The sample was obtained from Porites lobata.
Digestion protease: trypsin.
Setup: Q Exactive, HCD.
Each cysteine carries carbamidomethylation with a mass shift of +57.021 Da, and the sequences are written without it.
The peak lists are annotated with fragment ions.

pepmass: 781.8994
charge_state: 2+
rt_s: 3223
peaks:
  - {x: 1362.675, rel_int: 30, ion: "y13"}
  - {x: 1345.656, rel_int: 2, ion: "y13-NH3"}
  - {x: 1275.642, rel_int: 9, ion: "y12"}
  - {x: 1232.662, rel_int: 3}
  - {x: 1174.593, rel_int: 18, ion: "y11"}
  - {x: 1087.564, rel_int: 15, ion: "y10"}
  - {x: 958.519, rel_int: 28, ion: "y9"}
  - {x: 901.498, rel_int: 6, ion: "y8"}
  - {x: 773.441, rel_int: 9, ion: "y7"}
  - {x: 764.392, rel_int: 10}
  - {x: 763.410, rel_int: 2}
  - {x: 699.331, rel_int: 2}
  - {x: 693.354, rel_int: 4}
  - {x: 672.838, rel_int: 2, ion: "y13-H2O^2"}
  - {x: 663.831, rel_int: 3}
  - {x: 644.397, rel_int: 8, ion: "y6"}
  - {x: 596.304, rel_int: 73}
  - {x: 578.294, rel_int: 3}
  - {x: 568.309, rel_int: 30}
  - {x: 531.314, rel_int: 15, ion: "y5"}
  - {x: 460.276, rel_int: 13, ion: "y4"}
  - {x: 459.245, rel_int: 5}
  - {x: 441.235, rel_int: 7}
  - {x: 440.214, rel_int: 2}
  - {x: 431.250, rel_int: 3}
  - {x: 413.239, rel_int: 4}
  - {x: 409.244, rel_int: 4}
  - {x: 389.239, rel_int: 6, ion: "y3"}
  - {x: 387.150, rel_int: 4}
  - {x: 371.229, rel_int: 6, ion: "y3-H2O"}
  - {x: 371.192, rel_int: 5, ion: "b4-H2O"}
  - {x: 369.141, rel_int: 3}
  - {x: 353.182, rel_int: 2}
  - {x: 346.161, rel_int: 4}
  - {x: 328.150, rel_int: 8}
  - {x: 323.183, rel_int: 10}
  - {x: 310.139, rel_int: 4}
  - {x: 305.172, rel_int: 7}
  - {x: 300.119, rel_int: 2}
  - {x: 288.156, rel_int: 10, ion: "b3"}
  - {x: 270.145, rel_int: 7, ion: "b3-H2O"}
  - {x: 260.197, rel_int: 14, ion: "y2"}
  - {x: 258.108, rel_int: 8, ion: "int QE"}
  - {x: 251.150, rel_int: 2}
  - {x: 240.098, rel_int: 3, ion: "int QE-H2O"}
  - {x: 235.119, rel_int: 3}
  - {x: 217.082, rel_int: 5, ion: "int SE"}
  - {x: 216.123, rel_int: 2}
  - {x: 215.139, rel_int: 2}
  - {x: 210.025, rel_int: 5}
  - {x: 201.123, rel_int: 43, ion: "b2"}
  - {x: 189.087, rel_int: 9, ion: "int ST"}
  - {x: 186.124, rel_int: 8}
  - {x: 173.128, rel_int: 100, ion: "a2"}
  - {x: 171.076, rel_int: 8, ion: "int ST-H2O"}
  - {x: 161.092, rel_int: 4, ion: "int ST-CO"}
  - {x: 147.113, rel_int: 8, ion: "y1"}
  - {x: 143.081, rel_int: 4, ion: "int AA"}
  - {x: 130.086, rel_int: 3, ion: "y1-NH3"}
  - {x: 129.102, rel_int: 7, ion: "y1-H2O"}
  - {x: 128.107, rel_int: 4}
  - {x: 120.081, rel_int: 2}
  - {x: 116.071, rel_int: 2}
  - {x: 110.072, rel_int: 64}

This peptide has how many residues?
A total of 15 residues.

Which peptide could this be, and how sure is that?
TVSTSEGQELAAELK
Estimated probability: 99%

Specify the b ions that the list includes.
b2 and b3.

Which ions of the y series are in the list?
y1, y2, y3, y4, y5, y6, y7, y8, y9, y10, y11, y12 and y13.

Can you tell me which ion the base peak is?
You are looking at a2 at m/z 173.128, which corresponds to the first 2 residues (TV), charge 1+, minus CO.

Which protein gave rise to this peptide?
Small monomeric GTPase (PLOB_00024953, A0ABN8MXH5), residues 133 to 147.